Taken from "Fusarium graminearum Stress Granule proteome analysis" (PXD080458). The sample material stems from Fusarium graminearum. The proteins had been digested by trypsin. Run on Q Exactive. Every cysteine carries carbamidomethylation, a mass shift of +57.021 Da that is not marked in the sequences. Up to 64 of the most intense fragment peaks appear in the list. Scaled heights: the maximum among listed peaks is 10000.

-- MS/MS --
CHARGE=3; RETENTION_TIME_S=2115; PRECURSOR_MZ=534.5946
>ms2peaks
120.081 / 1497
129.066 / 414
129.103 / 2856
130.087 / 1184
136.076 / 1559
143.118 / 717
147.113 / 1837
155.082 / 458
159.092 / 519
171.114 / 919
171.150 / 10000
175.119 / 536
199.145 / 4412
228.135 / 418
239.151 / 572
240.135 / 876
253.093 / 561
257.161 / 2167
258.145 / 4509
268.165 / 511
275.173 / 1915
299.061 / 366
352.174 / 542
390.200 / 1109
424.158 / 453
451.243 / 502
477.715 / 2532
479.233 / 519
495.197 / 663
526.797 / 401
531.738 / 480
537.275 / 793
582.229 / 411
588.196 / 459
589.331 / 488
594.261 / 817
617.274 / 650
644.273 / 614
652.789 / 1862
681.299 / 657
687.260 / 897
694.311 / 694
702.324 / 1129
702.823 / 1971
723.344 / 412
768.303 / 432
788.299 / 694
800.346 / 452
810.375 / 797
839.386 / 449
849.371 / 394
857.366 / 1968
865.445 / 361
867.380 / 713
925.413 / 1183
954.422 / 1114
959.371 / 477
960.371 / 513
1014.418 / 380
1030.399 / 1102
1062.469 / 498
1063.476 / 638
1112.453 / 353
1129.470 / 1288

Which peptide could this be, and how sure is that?
VVVAGNHDSWFDQK - 0.99

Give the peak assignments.
120.081 [imm(F)], 129.066 [internal AG], 129.103 [y1-H2O], 130.087 [y1-NH3], 143.118 [internal VA-CO], 147.113 [y1], 159.092 [imm(W)], 171.114 [internal VA], 171.150 [a2], 199.145 [b2], 228.135 [internal VAG], 253.093 [internal HD], 257.161 [y2-H2O], 258.145 [y2-NH3], 275.173 [y2], 390.200 [y3], 424.158 [internal GNHD], 531.738 [y8++], 537.275 [y4], 617.274 [y10++], 644.273 [y11-NH3++], 652.789 [y11++], 702.324 [y12++], 723.344 [y5], 810.375 [y6], 925.413 [y7], 1062.469 [y8], 1063.476 [y8 iso1]

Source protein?
Calcineurin-like phosphoesterase domain-containing protein (FUG_LOCUS462804, A0A2H3FRP6, Gibberella zeae), residues 109 to 122.